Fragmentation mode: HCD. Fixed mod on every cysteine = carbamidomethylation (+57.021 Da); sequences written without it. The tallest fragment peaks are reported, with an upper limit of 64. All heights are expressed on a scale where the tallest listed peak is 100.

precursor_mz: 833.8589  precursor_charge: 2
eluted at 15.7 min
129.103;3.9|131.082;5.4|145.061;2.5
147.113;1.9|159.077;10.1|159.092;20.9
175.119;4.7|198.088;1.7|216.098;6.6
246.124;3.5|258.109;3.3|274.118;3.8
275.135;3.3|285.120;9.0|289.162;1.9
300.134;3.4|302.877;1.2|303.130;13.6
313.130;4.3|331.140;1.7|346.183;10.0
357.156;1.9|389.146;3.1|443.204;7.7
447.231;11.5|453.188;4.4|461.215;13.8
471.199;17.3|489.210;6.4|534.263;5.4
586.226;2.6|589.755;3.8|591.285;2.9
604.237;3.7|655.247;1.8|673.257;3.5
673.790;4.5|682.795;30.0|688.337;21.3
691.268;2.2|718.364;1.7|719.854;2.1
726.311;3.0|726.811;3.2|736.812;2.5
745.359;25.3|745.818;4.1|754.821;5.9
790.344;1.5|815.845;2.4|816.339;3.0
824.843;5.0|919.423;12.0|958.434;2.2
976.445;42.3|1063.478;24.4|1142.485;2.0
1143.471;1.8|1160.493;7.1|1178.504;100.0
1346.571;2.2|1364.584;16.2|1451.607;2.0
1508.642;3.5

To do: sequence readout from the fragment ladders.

For precursor m/z 833.8589 and charge 2+: neutral mass 1665.703 Da.

The y ions, taken from the C-terminus, build up from water plus a proton (19.018):
y1 175.119: +156.101 = R
y2 289.162: +114.043 = N
y3 346.183: +57.021 = G
y4 447.231: +101.048 = T
y5 534.263: +87.032 = S
y6 591.285: +57.022 = G
y7 688.337: +97.052 = P
y8 745.359: +57.022 = G
y10 919.423: +174.064 = possibly S + S
y11 976.445: +57.022 = G
y12 1063.478: +87.033 = S
y13 1178.504: +115.026 = possibly D
y14 1364.584: +186.080 = W
y15 1451.607: +87.023 = S
y16 1508.642: +57.035 = G
Interval from the last y ion to the full peptide (MH+): 158.07 = tentatively A + S, or G + T, order unknown

Reading from the N-terminal end, the b series starts at a proton (1.007):
b2 159.077: +158.070 = tentatively A + S, or G + T, order unknown
b3 216.098: +57.021 = G
b4 303.130: +87.032 = S
b5 489.210: +186.080 = W
b6 604.237: +115.027 = possibly D
b7 691.268: +87.031 = S

Putting the steps together: [gap 158.070]GSW[gap 115.027]SG[gap 174.064]GPGSTGNR. This is not a full sequence.

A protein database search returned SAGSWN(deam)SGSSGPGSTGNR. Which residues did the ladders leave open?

SA accounts for the 158.070 gap (calc. 158.069).
N(deam) accounts for the 115.027 gap (calc. 115.027).
SS accounts for the 174.064 gap (calc. 174.064).
Peptide mass: 1665.698 Da (calculated).

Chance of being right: 0.99
Assignments: {"131.082": "a2", "145.061": "int GS", "159.077": "b2", "159.092": "imm(W)", "175.119": "y1", "198.088": "b3-H2O", "216.098": "b3", "246.124": "int SW-CO", "274.118": "int SW", "275.135": "a4", "285.120": "b4-H2O", "289.162": "y2", "303.130": "b4", "313.130": "int GSW-H2O", "331.140": "int GSW", "346.183": "y3", "389.146": "int SWN(deam)", "447.231": "y4", "461.215": "a5", "471.199": "b5-H2O", "489.210": "b5", "534.263": "y5", "586.226": "b6-H2O", "589.755": "y13++", "591.285": "y6", "604.237": "b6", "673.257": "b7-H2O", "673.790": "y14-H2O++", "682.795": "y14++", "688.337": "y7", "691.268": "b7", "726.311": "y15++", "726.811": "y15++ isotope", "745.359": "y8", "745.818": "y16-H2O++", "754.821": "y16++", "790.344": "y17++", "824.843": "parent-H2O++", "919.423": "y10", "958.434": "y11-H2O", "976.445": "y11", "1063.478": "y12", "1160.493": "y13-H2O", "1178.504": "y13", "1346.571": "y14-H2O", "1364.584": "y14", "1451.607": "y15", "1508.642": "y16"}